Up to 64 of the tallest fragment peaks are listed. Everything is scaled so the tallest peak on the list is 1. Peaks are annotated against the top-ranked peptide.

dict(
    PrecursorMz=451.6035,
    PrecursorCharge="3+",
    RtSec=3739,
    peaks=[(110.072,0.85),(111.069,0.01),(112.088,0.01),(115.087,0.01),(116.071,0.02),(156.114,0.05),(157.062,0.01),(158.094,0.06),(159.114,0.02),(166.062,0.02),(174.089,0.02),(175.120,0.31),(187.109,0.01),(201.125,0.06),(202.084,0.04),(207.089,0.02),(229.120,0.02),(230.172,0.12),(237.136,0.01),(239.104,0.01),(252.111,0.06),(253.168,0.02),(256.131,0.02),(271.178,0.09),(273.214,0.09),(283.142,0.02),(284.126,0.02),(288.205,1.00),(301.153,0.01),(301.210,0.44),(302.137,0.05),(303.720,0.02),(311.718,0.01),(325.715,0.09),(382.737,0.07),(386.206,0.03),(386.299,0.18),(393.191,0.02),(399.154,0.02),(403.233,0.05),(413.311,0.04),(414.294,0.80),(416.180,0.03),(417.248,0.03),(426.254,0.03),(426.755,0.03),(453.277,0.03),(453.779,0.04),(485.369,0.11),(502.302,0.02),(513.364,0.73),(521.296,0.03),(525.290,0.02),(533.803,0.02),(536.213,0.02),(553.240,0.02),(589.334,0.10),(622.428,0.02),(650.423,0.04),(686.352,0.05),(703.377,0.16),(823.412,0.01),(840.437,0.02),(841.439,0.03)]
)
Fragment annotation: 288.205 [y2], 110.072 [imm. H], 414.294 [b2], 513.364 [b3], 301.210 [b1], 175.120 [y1], 386.299 [a2], 703.377 [y6], 230.172 [whole tag], 485.369 [a3], 589.334 [y5], 325.715 [b4 2+], 271.178 [y2-NH3], 273.214 [a1], 382.737 [b5 2+], 158.094 [y1-NH3], 201.125 [int. DI-CO], 252.111 [int. HN], 686.352 [y6-NH3], 403.233 [y3], 302.137 [int. SVD], 202.084 [int. NS], 650.423 [b4], 386.206 [y3-NH3], 416.180 [int. NSVD], 417.248 [b6-H2O 2+], 426.755 [b6 2+ isotope], 426.254 [b6 2+], 174.089 [int. NS-CO], 840.437 [y7], 502.302 [y4], 159.114 [int. SV-CO], 622.428 [a4], 229.120 [int. DI], 283.142 [int. NSV-H2O], 284.126 [int. SVD-H2O], 301.153 [int. NSV], 187.109 [int. SV], 823.412 [y7-NH3], 237.136 [int. VH], 112.088 [imm. R-NH3]
Peptide: [+229.1629]-AIVHNSVDIR
Estimated probability: 0.99
Mods: a TMT 6/10/11-plex tag on the N-terminus
Formula: C56[13C]4H102N17[15N]O17
Calculated mass: 1351.7775 Da
Matched intensity: 92%
Cleavages seen: 9 of 9
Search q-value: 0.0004
From protein: t-SNARE coiled-coil homology domain-containing protein (Dhaf_4211, B8FTX6)
Position in protein: 95-104
Precursor neutral mass: 1351.789 Da
Residues the ladder does not order: none

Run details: The sample originates from Desulfitobacterium hafniense DCB-2. Conditions of this sample: strain: DCB-2; material: cells; extract: OFF-Gel peptide fraction; fraction: 09. Proteins were digested with trypsin. Acquisition: HCD on Orbitrap Fusion Lumos.